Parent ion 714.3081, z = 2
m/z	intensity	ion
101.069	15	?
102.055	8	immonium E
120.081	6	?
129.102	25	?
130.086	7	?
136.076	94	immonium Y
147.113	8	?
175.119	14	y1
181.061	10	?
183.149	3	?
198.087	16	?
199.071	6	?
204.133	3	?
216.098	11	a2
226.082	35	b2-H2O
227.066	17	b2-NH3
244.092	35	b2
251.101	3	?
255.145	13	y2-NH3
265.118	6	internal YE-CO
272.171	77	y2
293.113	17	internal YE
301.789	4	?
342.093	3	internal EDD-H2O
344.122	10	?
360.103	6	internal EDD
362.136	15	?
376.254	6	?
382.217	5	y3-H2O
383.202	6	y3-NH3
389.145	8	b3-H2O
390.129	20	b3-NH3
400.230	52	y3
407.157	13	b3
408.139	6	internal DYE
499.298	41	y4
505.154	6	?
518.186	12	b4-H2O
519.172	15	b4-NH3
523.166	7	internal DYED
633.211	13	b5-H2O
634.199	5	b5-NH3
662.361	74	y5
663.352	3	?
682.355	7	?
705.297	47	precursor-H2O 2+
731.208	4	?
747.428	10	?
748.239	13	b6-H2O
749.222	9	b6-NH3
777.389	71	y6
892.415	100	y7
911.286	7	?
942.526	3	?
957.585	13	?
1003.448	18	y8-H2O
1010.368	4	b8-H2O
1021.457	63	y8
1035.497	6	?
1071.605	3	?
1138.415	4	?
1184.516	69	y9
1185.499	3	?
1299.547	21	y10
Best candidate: QDYEDDYVQPR
Conf.: high
Modifications: none | Elemental formula: C61H86N16O24 | Matched intensity: 83% | Backbone bonds with an ion: 10 of 10 | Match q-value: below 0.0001 | Protein match: F-box domain-containing protein (SMACR_02876, A0A8S8ZPT1) | Position in protein: 77-87 | Species: Sordaria macrospora | Order not shown by the fragments: none

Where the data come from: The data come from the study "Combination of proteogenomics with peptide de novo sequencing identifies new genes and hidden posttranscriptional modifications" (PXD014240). Species sampled: Sordaria macrospora. Sample conditions: strain: R19027 (wild type); genotype: wild type; genome: PRJNA391581; material: mycelium; time: 7 days; medium: BMM liquid medium; method: trypsin digestion, pH 8. enzyme=trypsin.